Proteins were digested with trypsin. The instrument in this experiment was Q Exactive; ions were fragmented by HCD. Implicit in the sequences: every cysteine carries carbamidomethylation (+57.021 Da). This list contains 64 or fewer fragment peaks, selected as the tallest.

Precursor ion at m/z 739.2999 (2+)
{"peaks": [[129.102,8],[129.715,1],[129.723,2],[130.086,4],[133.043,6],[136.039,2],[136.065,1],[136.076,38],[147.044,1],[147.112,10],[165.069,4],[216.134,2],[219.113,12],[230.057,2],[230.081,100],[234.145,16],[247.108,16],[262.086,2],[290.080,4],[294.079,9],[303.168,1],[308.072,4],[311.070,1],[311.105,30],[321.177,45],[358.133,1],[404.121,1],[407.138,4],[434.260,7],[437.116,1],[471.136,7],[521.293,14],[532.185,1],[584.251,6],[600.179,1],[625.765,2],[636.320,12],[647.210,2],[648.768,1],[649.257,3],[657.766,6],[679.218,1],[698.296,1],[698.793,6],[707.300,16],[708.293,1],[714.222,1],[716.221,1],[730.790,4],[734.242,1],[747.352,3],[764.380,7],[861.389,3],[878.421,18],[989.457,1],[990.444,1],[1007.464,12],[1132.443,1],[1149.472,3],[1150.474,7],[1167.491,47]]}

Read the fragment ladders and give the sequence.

Taking the precursor at m/z 739.2999 with its charge of 2+, we get a neutral mass of 1476.585 Da.

y series, reading in from the C-terminus, initial value water plus a proton (19.018):
y1 147.112: +128.094 = K
y2 234.145: +87.033 = S
y3 321.177: +87.032 = S
y4 434.260: +113.083 = L/I
y5 521.293: +87.033 = S
y6 636.320: +115.027 = D
y7 764.380: +128.060 = Q
y8 878.421: +114.041 = N
y9 1007.464: +129.043 = E
y10 1167.491: +160.027 = C(+57.02)
Step from the final y ion to the whole peptide (MH+): 310.10 = a gap, perhaps M(+15.99) + Y

b ladder as read from the N-terminus, with a proton (1.007) as the base:
b2 311.105: +310.098 = a gap, perhaps M(+15.99) + Y
b3 471.136: +160.031 = C(+57.02)
b4 600.179: +129.043 = E
b5 714.222: +114.043 = N

Sequence with mass gaps: [310.098 Da]CENQDSLSSK. Leu and Ile weigh the same, so both are written L.

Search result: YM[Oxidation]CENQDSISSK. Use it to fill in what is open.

310.098 = YM[Oxidation] (calculated 310.099)
The whole peptide comes to 1476.586 Da, against 1476.585 measured.

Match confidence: 0.99
Peak assignments: 147.112 is y1, 234.145 is y2, 321.177 is y3, 434.260 is y4, 521.293 is y5, 636.320 is y6, 764.380 is y7, 878.421 is y8, 1007.464 is y9, 1167.491 is y10, 584.251 is y10^2, 657.766 is y11^2, 311.105 is b2, 471.136 is b3, 600.179 is b4, 714.222 is b5, 129.102 is y1-18, 130.086 is y1-17, 216.134 is y2-18, 303.168 is y3-18, 747.352 is y7-17, 861.389 is y8-17, 989.457 is y9-18, 990.444 is y9-17, 1150.474 is y10-17, 625.765 is y11-64^2, 648.768 is y11-18^2, 649.257 is y11-17^2, 247.108 is b2-64, 407.138 is b3-64, 707.300 is prec-64^2, 730.790 is prec-17^2, 262.086 is int(CE-28), 290.080 is int(CE), 308.072 is int(M[Oxidation]C), 358.133 is int(NQD), 404.121 is int(CEN), 437.116 is int(M[Oxidation]CE), 532.185 is int(CENQ), 133.043 is Imm-C(cam), 136.076 is Imm-Y